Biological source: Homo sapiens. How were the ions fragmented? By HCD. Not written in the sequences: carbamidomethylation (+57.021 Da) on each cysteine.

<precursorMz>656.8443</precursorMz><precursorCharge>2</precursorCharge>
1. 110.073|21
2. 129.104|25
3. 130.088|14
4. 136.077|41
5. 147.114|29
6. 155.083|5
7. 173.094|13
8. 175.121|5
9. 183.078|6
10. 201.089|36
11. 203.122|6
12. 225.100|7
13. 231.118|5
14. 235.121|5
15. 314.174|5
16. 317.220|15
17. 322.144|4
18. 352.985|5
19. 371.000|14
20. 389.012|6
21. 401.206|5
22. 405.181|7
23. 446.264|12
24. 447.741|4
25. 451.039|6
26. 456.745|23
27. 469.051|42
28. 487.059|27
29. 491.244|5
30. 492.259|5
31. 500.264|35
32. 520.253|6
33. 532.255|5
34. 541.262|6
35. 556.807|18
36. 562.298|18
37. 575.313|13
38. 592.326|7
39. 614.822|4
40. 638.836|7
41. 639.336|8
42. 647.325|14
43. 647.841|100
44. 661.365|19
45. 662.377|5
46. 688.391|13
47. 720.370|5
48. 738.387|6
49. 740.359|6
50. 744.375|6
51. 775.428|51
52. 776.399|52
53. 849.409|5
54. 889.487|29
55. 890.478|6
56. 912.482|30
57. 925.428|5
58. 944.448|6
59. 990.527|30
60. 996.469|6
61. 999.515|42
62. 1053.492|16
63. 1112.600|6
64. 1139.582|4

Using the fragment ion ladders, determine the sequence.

Precursor m/z 656.8443 at 2+ works out to 1311.674 Da neutral mass.

y ladder, read from the C-terminal end, beginning with water plus a proton (19.018):
y1 147.114: +128.096 = K
y3 317.220: +170.106 = a gap, perhaps A + V, or G + L/I
y4 446.264: +129.044 = E
y5 575.313: +129.049 = E
y6 688.391: +113.078 = L/I
y7 775.428: +87.037 = S
y8 912.482: +137.054 = H
y9 999.515: +87.033 = S
y10 1112.600: +113.085 = L/I
Intact peptide (MH+) less the final y ion: 200.08 = a gap, perhaps A + E

The b ladder begins at 1.007 (a proton) and is read from the N-terminus:
b2 201.089: +200.082 = a gap, perhaps A + E
b3 314.174: +113.085 = L/I
b4 401.206: +87.032 = S
b ion 738.387: +337.181 = a gap of unknown composition
b ion 996.469: +258.082 = possibly E + E
b ion 1053.492: +57.023 = G
Gap from the last b ion to MH+ - H2O: 241.18 = a gap, perhaps K + L/I

Across the two ladders, b 1053.492 to the complement of y 147.114: 113.08 = L/I

Combined: [200.082 Da]LSHSLEEGLK. These steps give only the mass of each gap. L stands for leucine or isoleucine, which have the same mass.

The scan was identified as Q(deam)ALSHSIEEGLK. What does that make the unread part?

200.082 Da is Q(deam)A, whose residues add up to 200.080.
The whole peptide comes to 1311.667 Da, against 1311.674 measured.

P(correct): 0.99
Peak identities: precursor-18(2+) = 647.841; y(7) = 775.428; y(9) = 999.515; b(2) = 201.089; y(9)(2+) = 500.264; y(8) = 912.482; y(1) = 147.114; y(1)-18 = 129.104; y(8)(2+) = 456.745; H immonium = 110.073; y(10)(2+) = 556.807; b(10) = 1053.492; y(3) = 317.220; y(1)-17 = 130.088; a(2) = 173.094; y(6) = 688.391; y(5) = 575.313; y(4) = 446.264; int(SH) = 225.100; y(11)(2+) = 592.326; y(10) = 1112.600; b(7) = 738.387; b(5)-18 = 520.253; b(2)-18 = 183.078; b(9) = 996.469; b(7)-18 = 720.370; b(4) = 401.206; b(3) = 314.174; b(8)-18 = 849.409; y(8)-18(2+) = 447.741